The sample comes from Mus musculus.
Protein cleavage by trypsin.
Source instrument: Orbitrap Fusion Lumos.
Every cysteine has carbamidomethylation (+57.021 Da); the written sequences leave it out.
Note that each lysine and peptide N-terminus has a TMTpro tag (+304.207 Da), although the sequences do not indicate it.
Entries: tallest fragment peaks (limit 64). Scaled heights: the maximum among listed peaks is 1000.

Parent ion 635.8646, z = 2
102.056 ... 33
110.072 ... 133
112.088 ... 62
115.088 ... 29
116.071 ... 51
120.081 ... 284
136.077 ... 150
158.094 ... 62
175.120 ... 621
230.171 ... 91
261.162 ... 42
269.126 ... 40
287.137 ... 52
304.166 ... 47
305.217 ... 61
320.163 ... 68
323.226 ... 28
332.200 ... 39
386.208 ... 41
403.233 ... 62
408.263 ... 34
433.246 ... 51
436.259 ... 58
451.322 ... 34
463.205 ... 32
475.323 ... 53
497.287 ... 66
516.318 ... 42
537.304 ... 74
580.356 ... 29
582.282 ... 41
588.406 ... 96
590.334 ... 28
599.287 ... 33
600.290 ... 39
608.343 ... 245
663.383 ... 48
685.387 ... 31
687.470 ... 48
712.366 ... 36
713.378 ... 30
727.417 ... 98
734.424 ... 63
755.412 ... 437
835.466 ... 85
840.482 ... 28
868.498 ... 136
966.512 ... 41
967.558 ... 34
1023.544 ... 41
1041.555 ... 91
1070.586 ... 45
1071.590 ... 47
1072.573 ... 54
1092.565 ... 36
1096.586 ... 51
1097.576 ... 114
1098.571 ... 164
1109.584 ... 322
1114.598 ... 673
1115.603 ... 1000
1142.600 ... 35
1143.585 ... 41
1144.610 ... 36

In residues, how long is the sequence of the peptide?
The peptide is 8 residues long.

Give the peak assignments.
175.120 [y1 +R], 304.166 [y2 +E], 403.233 [y3 +V], 516.318 [y4 +I], 663.383 [y5 +F], 332.200 [y5 2+], 734.424 [y6 +A], 835.466 [y7 +T], 436.259 [b1 +M], 537.304 [b2 +T], 608.343 [b3 +A], 755.412 [b4 +F], 868.498 [b5 +I], 967.558 [b6 +V], 1096.586 [b7 +E], 158.094 [y1-NH3], 287.137 [y2-NH3], 386.208 [y3-NH3], 590.334 [b3-H2O], 408.263 [a1], 580.356 [a3], 727.417 [a4], 320.163 [int(TAF)], 433.246 [int(TAFI)], 102.056 [imm E], 112.088 [imm R-NH3], 120.081 [imm F], 305.217 [whole tag]

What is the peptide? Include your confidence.
MTAFIVER
Posterior probability: 99%

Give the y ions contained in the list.
y1, y2, y3, y4, y5, y6 and y7.

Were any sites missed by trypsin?
None present.